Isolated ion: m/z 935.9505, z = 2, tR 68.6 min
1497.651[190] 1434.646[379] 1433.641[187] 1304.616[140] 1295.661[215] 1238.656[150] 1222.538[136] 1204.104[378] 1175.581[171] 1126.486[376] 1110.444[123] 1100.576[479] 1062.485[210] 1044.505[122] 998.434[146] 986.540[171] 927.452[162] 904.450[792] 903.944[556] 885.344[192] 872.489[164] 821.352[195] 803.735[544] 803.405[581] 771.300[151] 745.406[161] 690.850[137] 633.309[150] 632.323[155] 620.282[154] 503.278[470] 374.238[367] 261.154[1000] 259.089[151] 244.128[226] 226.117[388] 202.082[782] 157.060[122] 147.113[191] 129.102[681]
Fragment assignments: 147.11 = y1 +K; 261.15 = y2 +N; 374.24 = y3 +L; 503.28 = y4 +E; 632.32 = y5 +E; 745.41 = y6 +L; 986.54 = y8 +LQ; 1100.58 = y9 +N; 202.08 = b2 +SN; 771.30 = b7; 885.34 = b8 +N; 998.43 = b9 +L; 1126.49 = b10 +Q; 620.28 = b11 2+ +L; 1497.65 = b13 +EE; 129.10 = y1-H2O; 244.13 = y2-NH3; 821.35 = b8-CH4SO; 1062.49 = b10-CH4SO; 1222.54 = b11-NH3; 1304.62 = b12-CH4SO; 903.94 = prec-CH4SO 2+; 927.45 = prec-NH3 2+; 259.09 = internal-EE; 904.45 = prec-CH4SO 2+ 13C
Assignment: SNLDM[Oxidation]GHNLQLEELNK 99%
Molecular formula: C77H127N23O29S | Calculated mass: 1869.8891 Da | Error: -1.4 ppm | Bonds covered: 10 of 15 | Observed mass: 1869.886 Da | Residues the ladder does not order: S1-N2, L3-H7

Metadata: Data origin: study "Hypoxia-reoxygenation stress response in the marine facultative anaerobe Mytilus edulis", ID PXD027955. The sample was taken from Mytilus edulis. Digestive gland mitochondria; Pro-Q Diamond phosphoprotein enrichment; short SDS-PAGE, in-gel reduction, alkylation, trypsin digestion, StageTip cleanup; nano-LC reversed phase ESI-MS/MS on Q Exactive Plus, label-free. Digestion of the proteins employed trypsin.